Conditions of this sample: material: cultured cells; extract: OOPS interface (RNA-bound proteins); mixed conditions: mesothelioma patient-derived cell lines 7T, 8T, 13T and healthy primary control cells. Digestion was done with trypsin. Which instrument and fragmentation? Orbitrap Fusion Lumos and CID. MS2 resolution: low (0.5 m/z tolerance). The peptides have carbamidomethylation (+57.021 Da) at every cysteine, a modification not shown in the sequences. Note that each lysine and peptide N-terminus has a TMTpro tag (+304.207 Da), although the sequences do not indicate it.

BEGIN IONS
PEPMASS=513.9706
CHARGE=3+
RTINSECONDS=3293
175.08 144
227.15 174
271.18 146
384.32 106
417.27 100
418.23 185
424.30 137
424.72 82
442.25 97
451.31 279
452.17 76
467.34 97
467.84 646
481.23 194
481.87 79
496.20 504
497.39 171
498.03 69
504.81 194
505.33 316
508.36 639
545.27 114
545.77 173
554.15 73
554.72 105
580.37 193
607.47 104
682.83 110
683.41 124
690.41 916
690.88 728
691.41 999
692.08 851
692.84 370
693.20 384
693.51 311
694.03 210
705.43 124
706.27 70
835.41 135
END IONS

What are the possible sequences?
QREELEK
Est. probability: 0.90

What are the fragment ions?
424.30 -> b4^2; 451.31 -> y1; 452.17 -> y1+i; 467.34 -> y5-18^2; 481.23 -> b5^2; 508.36 -> p-18^3; 545.27 -> b6^2 or y6-18^2; 554.72 -> y6^2; 580.37 -> y2; 690.41 -> a3; 693.51 -> y3

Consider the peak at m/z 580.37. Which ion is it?
The peak at m/z 580.37 comes from y2, that is, the last 2 residues (EK), charge 1+.

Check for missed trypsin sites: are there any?
1, located after R2.

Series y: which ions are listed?
y1, y2, y3 and y6.

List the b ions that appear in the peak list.
b4 and b5.